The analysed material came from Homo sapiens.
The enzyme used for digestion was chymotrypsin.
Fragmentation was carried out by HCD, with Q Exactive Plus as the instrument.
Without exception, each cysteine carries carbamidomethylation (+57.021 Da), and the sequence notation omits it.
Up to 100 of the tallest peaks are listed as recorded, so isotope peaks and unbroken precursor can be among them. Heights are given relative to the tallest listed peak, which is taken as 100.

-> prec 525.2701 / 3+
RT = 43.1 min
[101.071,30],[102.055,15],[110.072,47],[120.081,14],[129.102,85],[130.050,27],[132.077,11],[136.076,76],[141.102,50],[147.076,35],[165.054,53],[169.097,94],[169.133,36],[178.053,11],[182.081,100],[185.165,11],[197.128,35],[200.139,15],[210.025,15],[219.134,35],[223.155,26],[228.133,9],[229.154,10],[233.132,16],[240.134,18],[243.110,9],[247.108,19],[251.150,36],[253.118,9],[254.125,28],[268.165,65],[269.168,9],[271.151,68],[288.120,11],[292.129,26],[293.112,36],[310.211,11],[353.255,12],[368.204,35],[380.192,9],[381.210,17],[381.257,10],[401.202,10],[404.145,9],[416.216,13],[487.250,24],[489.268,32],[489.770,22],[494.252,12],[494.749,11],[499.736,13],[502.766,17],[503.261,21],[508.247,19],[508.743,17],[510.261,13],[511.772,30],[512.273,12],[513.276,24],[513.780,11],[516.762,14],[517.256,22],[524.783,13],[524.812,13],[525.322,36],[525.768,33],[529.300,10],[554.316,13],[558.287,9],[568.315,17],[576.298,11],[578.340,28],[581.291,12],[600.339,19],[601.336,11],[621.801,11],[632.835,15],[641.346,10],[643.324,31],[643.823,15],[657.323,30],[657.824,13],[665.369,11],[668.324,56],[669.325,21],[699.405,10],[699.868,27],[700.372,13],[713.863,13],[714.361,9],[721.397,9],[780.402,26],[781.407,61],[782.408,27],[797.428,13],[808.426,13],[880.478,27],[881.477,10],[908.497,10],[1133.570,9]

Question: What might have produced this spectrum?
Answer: NRPPLSDKNIEQY (confidence 99%)

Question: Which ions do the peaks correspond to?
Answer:
* 182.081 = y1 +Y
* 271.151 = b2 +NR
* 368.204 = b3 +P
* 233.132 = b4^2+ +P
* 578.340 = b5 +L
* 665.369 = b6 +S
* 780.402 = b7 +D
* 908.497 = b8 +K
* 511.772 = b9^2+ +N
* 568.315 = b10^2+ +I
* 632.835 = b11^2+ +E
* 292.129 = y2-H2O
* 293.112 = y2-NH3
* 643.324 = y11-H2O^2+
* 254.125 = b2-NH3
* 502.766 = b9-H2O^2+
* 503.261 = b9-NH3^2+
* 101.071 = imm Q
* 102.055 = imm E
* 136.076 = imm Y
* 512.273 = b9^2+ 13C
* 643.823 = y11-H2O^2+ 13C

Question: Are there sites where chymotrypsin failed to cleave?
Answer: 1, namely after L5.